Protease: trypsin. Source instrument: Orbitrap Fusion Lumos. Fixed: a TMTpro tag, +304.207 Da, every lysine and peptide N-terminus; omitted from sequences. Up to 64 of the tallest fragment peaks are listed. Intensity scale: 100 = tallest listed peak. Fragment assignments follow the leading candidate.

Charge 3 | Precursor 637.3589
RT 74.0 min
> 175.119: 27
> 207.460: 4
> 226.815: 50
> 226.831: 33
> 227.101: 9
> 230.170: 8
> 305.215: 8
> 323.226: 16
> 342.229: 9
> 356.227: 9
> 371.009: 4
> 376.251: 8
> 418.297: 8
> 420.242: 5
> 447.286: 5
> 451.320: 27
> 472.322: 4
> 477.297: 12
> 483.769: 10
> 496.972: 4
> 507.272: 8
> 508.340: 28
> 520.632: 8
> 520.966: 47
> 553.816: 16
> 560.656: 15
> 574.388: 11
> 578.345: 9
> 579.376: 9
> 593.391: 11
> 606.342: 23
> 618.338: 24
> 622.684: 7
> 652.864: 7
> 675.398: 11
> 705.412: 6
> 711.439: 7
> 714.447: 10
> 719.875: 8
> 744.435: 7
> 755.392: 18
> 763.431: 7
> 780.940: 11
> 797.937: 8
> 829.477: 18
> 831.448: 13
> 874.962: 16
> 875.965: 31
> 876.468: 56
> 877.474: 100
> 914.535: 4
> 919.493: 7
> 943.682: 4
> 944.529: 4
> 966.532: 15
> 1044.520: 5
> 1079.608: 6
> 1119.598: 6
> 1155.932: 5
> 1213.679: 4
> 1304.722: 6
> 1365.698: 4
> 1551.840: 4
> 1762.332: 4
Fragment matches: 175.119 = y1+ | 472.322 = y4+ | 714.447 = y6+ | 829.477 = y7+ | 966.532 = y8+ | 483.769 = y8++ | 1079.608 = y9+ | 1304.722 = y11+ | 652.864 = y11++ | 420.242 = b1+ | 507.272 = b2+ | 606.342 = b3+ | 831.448 = b5+ | 944.529 = b6+ | 719.875 = b10++ | 1551.840 = b11+ | 578.345 = a3+ | 305.215 = cleaved tag
Assignment: N[+0.9840]SVPQIHDIELAIR
Est. probability: 0.50
Could also be: N[+0.9840]SVPQLHDIEIAIR (0.50)
The sequence fits with Ile and with Leu.
Observed mass: 1909.055 Da